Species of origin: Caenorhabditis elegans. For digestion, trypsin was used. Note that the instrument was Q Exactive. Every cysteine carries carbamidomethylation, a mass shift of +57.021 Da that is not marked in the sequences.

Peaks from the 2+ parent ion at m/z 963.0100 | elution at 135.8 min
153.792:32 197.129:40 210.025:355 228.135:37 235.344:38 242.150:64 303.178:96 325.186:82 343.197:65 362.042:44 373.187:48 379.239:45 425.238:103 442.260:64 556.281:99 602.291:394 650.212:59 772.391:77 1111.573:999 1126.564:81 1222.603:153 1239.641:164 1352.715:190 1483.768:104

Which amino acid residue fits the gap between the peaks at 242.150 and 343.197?
The two peaks differ by 101.047; this matches threonine (T), residue mass 101.048.

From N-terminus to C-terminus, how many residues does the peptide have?
Number of residues: 18.

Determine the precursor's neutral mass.
Computed: 1924.005 Da. Method: (m/z − 1.00728) × 2.

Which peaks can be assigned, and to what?
303.178,y3 +AGR
602.291,y6 +PSD
772.391,y8 +GI
1111.573,y11 +PLE
556.281,y11++
1239.641,y12 +Q
1352.715,y13 +L
1483.768,y14 +M
242.150,b2 +QI
343.197,b3 +T
442.260,b4 +V
1222.603,y12-NH3
325.186,b3-H2O
425.238,b4-NH3

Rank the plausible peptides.
QITVMLQPLEGIPSDAGR (confident, 99%)

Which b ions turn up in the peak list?
b2, b3 and b4.

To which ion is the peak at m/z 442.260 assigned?
The ion observed at m/z 442.260 is b4. It represents the first 4 residues (QITV), charge 1+.

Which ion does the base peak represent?
That's y11 at m/z 1111.573, in other words the last 11 residues (PLEGIPSDAGR), charge 1+.

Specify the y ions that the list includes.
y3, y6, y8, y11, y12, y13 and y14.